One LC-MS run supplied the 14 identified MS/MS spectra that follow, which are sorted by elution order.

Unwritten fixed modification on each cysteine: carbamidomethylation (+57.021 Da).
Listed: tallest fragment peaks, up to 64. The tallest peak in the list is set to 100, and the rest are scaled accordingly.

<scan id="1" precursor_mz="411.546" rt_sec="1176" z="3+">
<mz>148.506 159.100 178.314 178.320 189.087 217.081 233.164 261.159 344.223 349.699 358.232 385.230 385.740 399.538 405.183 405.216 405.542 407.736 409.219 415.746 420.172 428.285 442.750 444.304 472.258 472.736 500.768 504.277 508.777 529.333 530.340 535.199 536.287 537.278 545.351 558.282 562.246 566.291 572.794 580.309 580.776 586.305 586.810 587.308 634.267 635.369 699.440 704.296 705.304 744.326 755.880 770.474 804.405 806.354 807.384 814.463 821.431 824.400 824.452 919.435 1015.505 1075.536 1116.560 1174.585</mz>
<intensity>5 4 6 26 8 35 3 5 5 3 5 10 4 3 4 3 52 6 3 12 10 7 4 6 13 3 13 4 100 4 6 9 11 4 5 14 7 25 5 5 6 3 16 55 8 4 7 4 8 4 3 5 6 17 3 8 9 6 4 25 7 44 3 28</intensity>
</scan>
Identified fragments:
mz,ion
444.304,y3 +LRR
545.351,y4 +T
358.232,y6²⁺ +VA
415.746,y7²⁺ +D
508.777,y9²⁺ +GE
566.291,y10²⁺ +D
159.100,z1 +R
428.285,z3 +LR
529.333,z4 +T
699.440,z6 +VA
814.463,z7 +D
407.736,z7²⁺
472.258,z8²⁺ +E
500.768,z9²⁺ +G
558.282,z10²⁺ +D
217.081,b2 +TD
420.172,c4
535.199,c5 +D
634.267,c6 +V
705.304,c7 +A
806.354,c8 +T
919.435,c9 +L
1075.536,c10 +R
530.340,z4+H
1116.560,z10+H
704.296,c7-H
189.087,a2
405.542,precursor-H2O³⁺
First choice: TDGEDVATLRR, very strong

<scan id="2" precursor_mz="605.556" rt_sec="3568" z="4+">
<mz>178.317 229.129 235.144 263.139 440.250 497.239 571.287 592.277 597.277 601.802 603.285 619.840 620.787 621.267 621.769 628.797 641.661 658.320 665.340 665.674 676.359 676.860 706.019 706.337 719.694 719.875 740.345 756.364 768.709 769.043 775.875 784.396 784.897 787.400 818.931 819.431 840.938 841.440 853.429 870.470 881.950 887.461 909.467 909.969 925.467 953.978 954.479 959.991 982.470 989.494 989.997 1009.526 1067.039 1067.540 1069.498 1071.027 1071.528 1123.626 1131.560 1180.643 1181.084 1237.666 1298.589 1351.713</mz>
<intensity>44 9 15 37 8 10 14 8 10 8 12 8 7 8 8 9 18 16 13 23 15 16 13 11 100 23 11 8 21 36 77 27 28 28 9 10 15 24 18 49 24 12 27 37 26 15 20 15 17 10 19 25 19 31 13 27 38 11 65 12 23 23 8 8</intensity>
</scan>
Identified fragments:
mz,ion
756.364,y6
628.797,y11²⁺
641.661,y18³⁺
665.340,y19³⁺ +A
719.694,y20³⁺ +Y
603.285,z5
740.345,z6 +H
982.470,z8 +EL
1069.498,z9 +S
592.277,z10²⁺ +N
620.787,z11²⁺ +G
881.950,z16²⁺
925.467,z17²⁺ +S
953.978,z18²⁺ +G
989.494,z19²⁺ +A
1071.027,z20²⁺ +Y
768.709,z21³⁺ +Y
263.139,b2 +VY
497.239,b4 +YA
706.019,b20³⁺
571.287,c5
658.320,c6 +S
870.470,c8 +LV
1123.626,c10 +RP
1180.643,c11 +G
1237.666,c12 +G
1351.713,c13 +N
676.359,c13²⁺
719.875,c14²⁺ +S
784.396,c15²⁺ +E
840.938,c16²⁺ +L
909.467,c17²⁺ +H
959.991,c18²⁺ +T
1009.526,c19²⁺ +V
1067.039,c20²⁺ +D
1131.560,c21²⁺ +E
1298.589,z12+H
235.144,a2
665.674,y19³⁺ 13C
676.860,c13²⁺ 13C
769.043,z21³⁺ 13C
784.897,c15²⁺ 13C
841.440,c16²⁺ 13C
909.969,c17²⁺ 13C
954.479,z18²⁺ 13C
989.997,z19²⁺ 13C
1067.540,c20²⁺ 13C
1071.528,z20²⁺ 13C
First choice: VYYAGSLVRPGGNSELHTVDER, very strong

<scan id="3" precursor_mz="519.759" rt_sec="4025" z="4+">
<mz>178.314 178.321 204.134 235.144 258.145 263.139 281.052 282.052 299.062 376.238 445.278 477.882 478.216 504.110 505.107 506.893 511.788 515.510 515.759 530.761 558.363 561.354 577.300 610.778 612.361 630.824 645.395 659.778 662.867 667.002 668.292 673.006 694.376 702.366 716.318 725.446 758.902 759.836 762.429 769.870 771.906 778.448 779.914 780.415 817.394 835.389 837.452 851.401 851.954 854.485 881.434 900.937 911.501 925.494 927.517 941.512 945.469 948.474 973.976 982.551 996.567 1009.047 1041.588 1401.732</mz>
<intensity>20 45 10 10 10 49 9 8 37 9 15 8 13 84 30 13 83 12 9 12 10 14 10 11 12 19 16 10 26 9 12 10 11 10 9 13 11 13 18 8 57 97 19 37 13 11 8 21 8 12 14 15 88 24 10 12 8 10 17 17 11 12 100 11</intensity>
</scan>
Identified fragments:
mz,ion
204.134,y2 +GK
445.278,y4 +IQ
558.363,y5 +I
645.395,y6 +S
630.824,z11²⁺
769.870,z13²⁺ +YD
851.401,z14²⁺ +Y
900.937,z15²⁺ +V
659.778,b10²⁺
716.318,b11²⁺ +L
477.882,b11³⁺
759.836,b12²⁺ +S
506.893,b12³⁺
376.238,c3 +MKV
702.366,c5 +YY
817.394,c6 +D
530.761,c8²⁺ +KD
610.778,c9²⁺ +C
668.292,c10²⁺ +D
881.434,c14²⁺
973.976,c16²⁺ +QG
First choice: MKVYYDKDCDLSIIQGK, very strong

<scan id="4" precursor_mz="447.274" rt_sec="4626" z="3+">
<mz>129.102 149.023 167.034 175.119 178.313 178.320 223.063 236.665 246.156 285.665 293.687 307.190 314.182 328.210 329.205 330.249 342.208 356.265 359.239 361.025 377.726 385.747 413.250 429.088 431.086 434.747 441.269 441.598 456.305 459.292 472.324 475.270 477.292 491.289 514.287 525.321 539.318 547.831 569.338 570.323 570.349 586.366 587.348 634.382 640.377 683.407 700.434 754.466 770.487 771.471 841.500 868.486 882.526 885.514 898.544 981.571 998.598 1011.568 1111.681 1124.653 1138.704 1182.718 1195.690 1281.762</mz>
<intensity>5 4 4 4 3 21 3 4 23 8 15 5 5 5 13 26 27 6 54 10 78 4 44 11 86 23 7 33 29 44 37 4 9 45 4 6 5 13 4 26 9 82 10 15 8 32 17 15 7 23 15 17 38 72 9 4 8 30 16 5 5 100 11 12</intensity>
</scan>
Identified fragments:
mz,ion
175.119,y1 +R
246.156,y2 +A
359.239,y3 +I
472.324,y4 +L
236.665,y4²⁺
586.366,y5 +N
293.687,y5²⁺
329.205,y6²⁺ +A
770.487,y7 +I
385.747,y7²⁺
898.544,y8 +Q
456.305,z4
570.349,z5 +N
754.466,z7 +IA
882.526,z8 +Q
1011.568,z9 +E
1124.653,z10 +L
1195.690,z11 +A
570.323,b5
285.665,b5²⁺
683.407,b6 +I
342.208,b6²⁺
377.726,b7²⁺ +A
868.486,b8 +N
434.747,b8²⁺
981.571,b9 +L
491.289,b9²⁺
547.831,b10²⁺ +I
330.249,c3 +KAL
459.292,c4 +E
587.348,c5 +Q
700.434,c6 +I
771.471,c7 +A
885.514,c8 +N
998.598,c9 +L
1111.681,c10 +I
1182.718,c11 +A
569.338,y5-NH3
640.377,y6-NH3
539.318,b10-NH3²⁺
441.269,precursor-H2O³⁺
441.598,precursor-NH3³⁺
First choice: KALEQIANLIAR, very strong

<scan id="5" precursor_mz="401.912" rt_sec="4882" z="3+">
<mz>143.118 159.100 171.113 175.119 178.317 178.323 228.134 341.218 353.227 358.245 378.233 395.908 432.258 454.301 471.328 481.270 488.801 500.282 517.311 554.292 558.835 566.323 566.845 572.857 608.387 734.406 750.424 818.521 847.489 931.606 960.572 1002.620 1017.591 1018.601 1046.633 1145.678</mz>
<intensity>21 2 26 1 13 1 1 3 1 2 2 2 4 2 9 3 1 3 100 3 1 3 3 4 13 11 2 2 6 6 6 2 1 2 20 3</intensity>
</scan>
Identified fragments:
mz,ion
175.119,y1 +R
500.282,y4 +PLD
750.424,y6 +HL
432.258,y7²⁺ +L
488.801,y8²⁺ +L
517.311,y9²⁺ +G
566.845,y10²⁺ +V
378.233,y10³⁺
159.100,z1 +R
734.406,z6
847.489,z7 +L
960.572,z8 +L
1017.591,z9 +G
558.835,z10²⁺ +V
171.113,b2 +AV
228.134,b3 +G
341.218,b4 +L
454.301,b5 +L
358.245,c4
471.328,c5 +L
608.387,c6 +H
818.521,c8 +LP
931.606,c9 +L
1046.633,c10 +D
1018.601,z9+H
143.118,a2
395.908,precursor-H2O³⁺
First choice: AVGLLHLPLDR, very strong

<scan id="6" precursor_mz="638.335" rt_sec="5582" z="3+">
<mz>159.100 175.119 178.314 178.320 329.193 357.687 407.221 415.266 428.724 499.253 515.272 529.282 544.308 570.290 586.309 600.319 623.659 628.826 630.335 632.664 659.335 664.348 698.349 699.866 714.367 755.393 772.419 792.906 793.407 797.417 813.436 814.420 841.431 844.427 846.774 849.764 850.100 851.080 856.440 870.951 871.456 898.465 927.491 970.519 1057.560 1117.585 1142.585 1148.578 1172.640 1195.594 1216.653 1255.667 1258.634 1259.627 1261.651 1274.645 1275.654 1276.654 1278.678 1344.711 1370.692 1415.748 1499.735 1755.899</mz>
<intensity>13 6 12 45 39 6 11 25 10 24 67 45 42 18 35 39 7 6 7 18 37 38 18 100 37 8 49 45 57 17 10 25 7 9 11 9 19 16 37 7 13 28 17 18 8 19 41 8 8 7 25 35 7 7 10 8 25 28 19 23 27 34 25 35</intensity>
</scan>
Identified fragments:
mz,ion
175.119,y1 +R
329.193,y3 +PG
515.272,y4 +W
586.309,y5 +A
714.367,y6 +Q
357.687,y6²⁺
813.436,y7 +V
407.221,y7²⁺
1057.560,y9 +PF
529.282,y9²⁺
870.951,y15²⁺
159.100,z1 +R
499.253,z4 +WPG
570.290,z5 +A
698.349,z6 +Q
797.417,z7 +V
1142.585,z10 +TPF
1255.667,z11 +L
1370.692,z12 +D
1499.735,z13 +E
814.420,z14²⁺ +K
898.465,z16²⁺ +AP
755.393,b7
856.440,b8 +T
428.724,b8²⁺
600.319,b11²⁺ +PFV
664.348,b12²⁺ +Q
699.866,b13²⁺ +A
792.906,b14²⁺ +W
841.431,b15²⁺ +P
415.266,c4
544.308,c5 +E
659.335,c6 +D
772.419,c7 +L
970.519,c9 +TP
1117.585,c10 +F
1216.653,c11 +V
1344.711,c12 +Q
1415.748,c13 +A
1755.899,c16 +WPG
632.664,precursor-NH3³⁺
793.407,b14²⁺ 13C
871.456,y15²⁺ 13C
First choice: TAPKEDLTPFVQAWPGR, very strong

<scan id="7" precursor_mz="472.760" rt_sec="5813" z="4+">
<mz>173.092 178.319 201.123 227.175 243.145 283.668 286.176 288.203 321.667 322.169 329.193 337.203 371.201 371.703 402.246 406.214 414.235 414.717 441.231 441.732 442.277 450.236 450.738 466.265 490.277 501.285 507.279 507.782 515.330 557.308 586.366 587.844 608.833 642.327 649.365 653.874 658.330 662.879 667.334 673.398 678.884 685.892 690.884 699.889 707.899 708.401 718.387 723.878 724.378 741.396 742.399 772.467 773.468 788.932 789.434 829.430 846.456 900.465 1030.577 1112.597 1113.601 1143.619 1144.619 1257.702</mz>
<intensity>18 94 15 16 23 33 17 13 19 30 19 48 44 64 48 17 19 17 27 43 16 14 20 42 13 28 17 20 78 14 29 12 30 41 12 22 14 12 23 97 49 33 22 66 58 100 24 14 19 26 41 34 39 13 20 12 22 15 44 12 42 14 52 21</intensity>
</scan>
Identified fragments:
mz,ion
329.193,y3 +GPR
442.277,y4 +I
557.308,y16³⁺
587.844,z11²⁺
667.334,b13²⁺
723.878,b14²⁺ +I
658.330,c6
414.717,c8²⁺ +GL
788.932,c15²⁺
724.378,b14²⁺ 13C
789.434,c15²⁺ 13C
First choice: AFGHLDGLLHNASIIGPR, strong

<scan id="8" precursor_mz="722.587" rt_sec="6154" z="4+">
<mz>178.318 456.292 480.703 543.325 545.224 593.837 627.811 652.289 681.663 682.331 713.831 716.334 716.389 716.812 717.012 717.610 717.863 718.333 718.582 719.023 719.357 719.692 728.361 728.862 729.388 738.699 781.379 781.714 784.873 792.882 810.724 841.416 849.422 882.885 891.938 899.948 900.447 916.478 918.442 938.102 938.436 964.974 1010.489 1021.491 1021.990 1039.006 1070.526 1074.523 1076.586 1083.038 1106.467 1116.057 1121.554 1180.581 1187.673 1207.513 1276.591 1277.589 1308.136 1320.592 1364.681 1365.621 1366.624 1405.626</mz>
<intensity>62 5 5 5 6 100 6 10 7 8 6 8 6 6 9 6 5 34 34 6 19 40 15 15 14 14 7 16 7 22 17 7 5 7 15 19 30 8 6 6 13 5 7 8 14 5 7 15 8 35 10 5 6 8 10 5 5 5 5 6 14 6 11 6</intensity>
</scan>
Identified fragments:
mz,ion
728.361,y12²⁺
792.882,y13²⁺ +E
849.422,y14²⁺ +L
899.948,y15²⁺ +T
1021.491,y17²⁺ +NE
719.023,y18³⁺ +L
627.811,z10²⁺
784.873,z13²⁺ +EGQ
841.416,z14²⁺ +L
891.938,z15²⁺ +T
480.703,b8²⁺
545.224,b9²⁺ +E
652.289,b11²⁺ +TL
716.812,b12²⁺ +E
1106.467,c9
1207.513,c10 +T
1320.592,c11 +L
1365.621,c23²⁺
1010.489,y8-H2O
719.357,y12-H2O²⁺
718.333,precursor-NH3⁴⁺
718.582,precursor-NH3⁴⁺ 13C
728.862,y12²⁺ 13C
900.447,y15²⁺ 13C
1021.990,y17²⁺ 13C
First choice: SHYCGQLNETLEGQEITLCGWVHR, strong

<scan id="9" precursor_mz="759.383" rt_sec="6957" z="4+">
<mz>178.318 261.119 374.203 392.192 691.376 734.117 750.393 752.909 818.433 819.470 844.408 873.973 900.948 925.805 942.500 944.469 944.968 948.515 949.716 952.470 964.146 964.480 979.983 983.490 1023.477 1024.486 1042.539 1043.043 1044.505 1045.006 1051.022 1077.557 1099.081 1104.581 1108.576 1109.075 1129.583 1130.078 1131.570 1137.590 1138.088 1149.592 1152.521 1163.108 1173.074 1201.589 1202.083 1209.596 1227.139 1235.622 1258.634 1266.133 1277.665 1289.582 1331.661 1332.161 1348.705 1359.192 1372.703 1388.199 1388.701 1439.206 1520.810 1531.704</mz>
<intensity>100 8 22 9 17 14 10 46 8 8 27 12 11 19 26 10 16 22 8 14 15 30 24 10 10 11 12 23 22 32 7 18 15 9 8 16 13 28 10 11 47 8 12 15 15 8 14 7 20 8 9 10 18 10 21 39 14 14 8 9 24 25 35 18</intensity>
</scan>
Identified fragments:
mz,ion
952.470,y15²⁺
1209.596,y20²⁺
1266.133,y21²⁺ +I
1023.477,z8
1152.521,z9 +E
1289.582,z10 +H
1531.704,z12 +EI
844.408,z13²⁺ +R
900.948,z14²⁺ +L
944.469,z15²⁺ +S
979.983,z16²⁺ +A
1044.505,z17²⁺ +E
1173.074,z19²⁺ +KE
1201.589,z20²⁺ +G
1388.199,z23²⁺ +LFI
925.805,z23³⁺
964.146,z24³⁺ +D
1131.570,b11
261.119,c3 +AGD
374.203,c4 +L
691.376,c7 +FIG
819.470,c8 +K
948.515,c9 +E
1077.557,c10 +E
1235.622,c12 +AS
1348.705,c13 +L
752.909,c14²⁺ +R
873.973,c16²⁺ +EI
942.500,c17²⁺ +H
1042.539,c19²⁺ +EA
1099.081,c20²⁺ +L
1163.108,c21²⁺ +Q
1227.139,c22²⁺ +Q
818.433,c22³⁺
1277.665,c23²⁺ +T
1359.192,c24²⁺ +Y
1439.206,c25²⁺ +C
1024.486,z8+H
944.968,z15²⁺ 13C
964.480,z24³⁺ 13C
1043.043,c19²⁺ 13C
1045.006,z17²⁺ 13C
1202.083,z20²⁺ 13C
1388.701,z23²⁺ 13C
First choice: AGDLFIGKEEASLREIHEALQQTYCR, very strong

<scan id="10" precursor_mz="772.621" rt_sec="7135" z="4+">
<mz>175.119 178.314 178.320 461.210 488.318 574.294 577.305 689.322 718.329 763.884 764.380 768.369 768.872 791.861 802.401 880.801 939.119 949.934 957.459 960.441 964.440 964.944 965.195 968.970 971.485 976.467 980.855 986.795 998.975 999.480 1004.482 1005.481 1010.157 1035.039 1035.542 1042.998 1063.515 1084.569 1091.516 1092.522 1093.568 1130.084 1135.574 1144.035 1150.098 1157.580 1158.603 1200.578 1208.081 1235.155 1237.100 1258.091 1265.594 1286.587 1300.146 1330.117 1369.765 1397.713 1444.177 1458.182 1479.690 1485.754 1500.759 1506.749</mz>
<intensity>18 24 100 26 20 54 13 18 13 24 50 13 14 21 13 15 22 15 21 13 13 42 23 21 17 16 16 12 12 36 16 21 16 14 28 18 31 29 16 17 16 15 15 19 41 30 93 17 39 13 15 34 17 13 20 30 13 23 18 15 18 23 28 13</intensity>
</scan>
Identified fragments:
mz,ion
1330.117,y24²⁺
939.119,y26³⁺ +GV
802.401,z7
1004.482,z9 +AM
1091.516,z10 +S
718.329,z14²⁺
791.861,z15²⁺ +F
1200.578,z22²⁺
1258.091,z23²⁺ +D
976.467,z28³⁺
1005.481,z29³⁺ +S
574.294,c7
689.322,c8 +D
1063.515,c11 +FLN
1506.749,c15
999.480,c20²⁺
1042.998,c21²⁺ +S
1144.035,c23²⁺ +AM
1208.081,c24²⁺ +K
1265.594,c25²⁺ +D
1444.177,c28²⁺ +EDI
1479.690,c29²⁺ +A
986.795,c29³⁺
1092.522,z10+H
768.369,precursor-NH3⁴⁺
First choice: GSGAGVQDFLNKTVDFAASDSAMKDEDIAK, very strong

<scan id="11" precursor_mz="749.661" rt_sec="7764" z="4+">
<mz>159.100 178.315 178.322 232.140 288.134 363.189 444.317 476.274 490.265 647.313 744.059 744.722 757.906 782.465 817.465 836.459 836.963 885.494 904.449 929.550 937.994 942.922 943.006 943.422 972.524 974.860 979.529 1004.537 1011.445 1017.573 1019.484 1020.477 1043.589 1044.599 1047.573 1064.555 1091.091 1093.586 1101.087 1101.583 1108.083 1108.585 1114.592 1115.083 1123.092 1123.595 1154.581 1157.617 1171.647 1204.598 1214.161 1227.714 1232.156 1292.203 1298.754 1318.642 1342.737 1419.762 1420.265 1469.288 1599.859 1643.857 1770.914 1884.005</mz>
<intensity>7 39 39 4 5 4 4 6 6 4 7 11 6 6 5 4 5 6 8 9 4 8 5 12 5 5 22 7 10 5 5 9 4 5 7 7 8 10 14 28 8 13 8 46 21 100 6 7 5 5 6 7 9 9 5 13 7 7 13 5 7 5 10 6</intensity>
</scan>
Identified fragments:
mz,ion
232.140,y2 +GR
159.100,z1 +R
782.465,z8
1047.573,z11 +GAH
444.317,c4
817.465,c8
1017.573,c10 +SL
1171.647,c12 +GP
1108.083,c22²⁺
1157.617,c23²⁺ +V
1214.161,c24²⁺ +I
1292.203,c26²⁺ +VG
1342.737,c27²⁺ +T
1419.762,c29²⁺ +PG
1108.585,c22²⁺ 13C
1420.265,c29²⁺ 13C
First choice: VLTLCGGVSLGPQIASLEHGAHVIVGTPGR, strong

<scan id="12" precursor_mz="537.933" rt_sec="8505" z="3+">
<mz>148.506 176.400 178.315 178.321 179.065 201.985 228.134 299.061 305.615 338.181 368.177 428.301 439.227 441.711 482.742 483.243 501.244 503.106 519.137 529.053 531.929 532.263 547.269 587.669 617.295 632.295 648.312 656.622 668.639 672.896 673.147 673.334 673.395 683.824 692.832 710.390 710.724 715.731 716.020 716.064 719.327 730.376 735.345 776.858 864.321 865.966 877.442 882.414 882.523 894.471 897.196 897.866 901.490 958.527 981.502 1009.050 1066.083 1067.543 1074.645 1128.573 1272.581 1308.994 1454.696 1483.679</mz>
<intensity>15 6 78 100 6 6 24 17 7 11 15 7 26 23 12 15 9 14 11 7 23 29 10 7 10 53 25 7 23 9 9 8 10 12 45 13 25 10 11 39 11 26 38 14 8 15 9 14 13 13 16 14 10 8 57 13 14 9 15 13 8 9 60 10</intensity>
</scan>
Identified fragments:
mz,ion
338.181,y2 +YR
501.244,y3 +Y
648.312,y4 +F
735.345,y5 +S
368.177,y5²⁺
882.414,y6 +F
441.711,y6²⁺
692.832,y10²⁺
632.295,z4
719.327,z5 +S
228.134,b2 +LN
617.295,b5 +PEY
730.376,b6 +I
877.442,b7 +F
894.471,c7
981.502,c8 +S
1128.573,c9 +F
1454.696,c11 +YY
683.824,y10-H2O²⁺
1483.679,z11+H
531.929,precursor-H2O³⁺
532.263,precursor-H2O³⁺ 13C
First choice: LNPEYIFSFYYR, very strong

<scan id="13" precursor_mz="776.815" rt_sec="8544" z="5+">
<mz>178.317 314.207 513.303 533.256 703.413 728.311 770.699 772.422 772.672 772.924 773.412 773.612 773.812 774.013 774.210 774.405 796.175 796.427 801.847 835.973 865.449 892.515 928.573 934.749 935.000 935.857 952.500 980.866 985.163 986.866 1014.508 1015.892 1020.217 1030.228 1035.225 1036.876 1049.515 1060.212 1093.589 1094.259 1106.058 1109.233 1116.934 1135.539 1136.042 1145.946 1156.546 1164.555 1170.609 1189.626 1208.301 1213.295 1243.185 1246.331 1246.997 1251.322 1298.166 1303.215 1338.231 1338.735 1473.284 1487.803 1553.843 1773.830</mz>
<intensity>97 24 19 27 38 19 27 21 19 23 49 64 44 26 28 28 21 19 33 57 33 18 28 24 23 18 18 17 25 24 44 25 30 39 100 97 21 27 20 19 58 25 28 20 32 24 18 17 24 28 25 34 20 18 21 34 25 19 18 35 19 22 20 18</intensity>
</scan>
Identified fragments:
mz,ion
928.573,z8
835.973,z15²⁺
892.515,z16²⁺ +I
1116.934,z30³⁺
1145.946,z31³⁺ +S
533.256,c5
1014.508,c10
1773.830,c16
1049.515,c19²⁺ +RPA
1106.058,c20²⁺ +I
865.449,c24³⁺
985.163,c27³⁺ +DPF
1060.212,c29³⁺ +KP
1109.233,c30³⁺ +F
1170.609,c32³⁺ +LA
773.412,precursor-NH3⁵⁺
728.311,int PEAM[Oxidation]PW
773.612,precursor-NH3⁵⁺ 13C
773.812,precursor-NH3⁵⁺ 13C2
774.013,precursor-NH3⁵⁺ 13C3
First choice: EIGESALPEAM[Oxidation]PWDTIRPAIKPASDPFKPFLAQLK, strong

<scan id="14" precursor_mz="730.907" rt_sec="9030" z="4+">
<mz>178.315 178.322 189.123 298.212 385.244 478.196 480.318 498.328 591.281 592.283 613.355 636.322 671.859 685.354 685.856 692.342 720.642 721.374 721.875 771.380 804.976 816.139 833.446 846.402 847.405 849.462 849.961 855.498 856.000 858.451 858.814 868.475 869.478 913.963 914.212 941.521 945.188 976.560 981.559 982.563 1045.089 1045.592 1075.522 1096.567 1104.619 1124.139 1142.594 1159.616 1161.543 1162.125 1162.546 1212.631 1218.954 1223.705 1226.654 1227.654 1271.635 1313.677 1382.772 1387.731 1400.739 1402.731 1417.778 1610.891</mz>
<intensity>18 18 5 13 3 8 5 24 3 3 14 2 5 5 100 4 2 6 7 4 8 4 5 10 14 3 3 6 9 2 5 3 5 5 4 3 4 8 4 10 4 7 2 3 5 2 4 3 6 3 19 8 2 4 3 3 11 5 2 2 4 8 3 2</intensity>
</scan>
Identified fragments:
mz,ion
804.976,z15²⁺
855.498,z16²⁺ +T
976.560,z18²⁺ +EI
1045.089,z19²⁺ +H
858.814,z23³⁺
945.188,z26³⁺ +SAT
833.446,c8
1212.631,c11 +HEI
1313.677,c12 +T
1610.891,c15 +ALL
849.462,c16²⁺ +S
941.521,c18²⁺ +LA
1104.619,c21²⁺ +TPK
1162.125,c22²⁺ +D
1226.654,c23²⁺ +E
1223.705,y11-NH3
849.961,c16²⁺ 13C
856.000,z16²⁺ 13C
1045.592,z19²⁺ 13C
First choice: ASATESLRHEITALLSLATPKDEVVLR, strong
Probable co-eluting peptide: LALSIDPSALCEVA [z=2] - y2 189.123, b3 298.212, b4 385.244, y4 478.196, b5 498.328, y5 591.281, b6 613.355, y8 846.402, b9 868.475, b10 981.559, y11 1161.543

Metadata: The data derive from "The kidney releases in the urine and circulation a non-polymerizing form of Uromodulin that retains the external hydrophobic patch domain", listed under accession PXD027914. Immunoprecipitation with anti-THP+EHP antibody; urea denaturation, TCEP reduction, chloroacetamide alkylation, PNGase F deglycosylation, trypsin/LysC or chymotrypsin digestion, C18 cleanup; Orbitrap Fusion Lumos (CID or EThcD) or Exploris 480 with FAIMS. Recorded for this sample: organism: Homo sapiens; method: Orbitrap Fusion Lumos, trypsin digest, EThcD. enzyme=trypsin. MS2 fragmentation method: EThcD.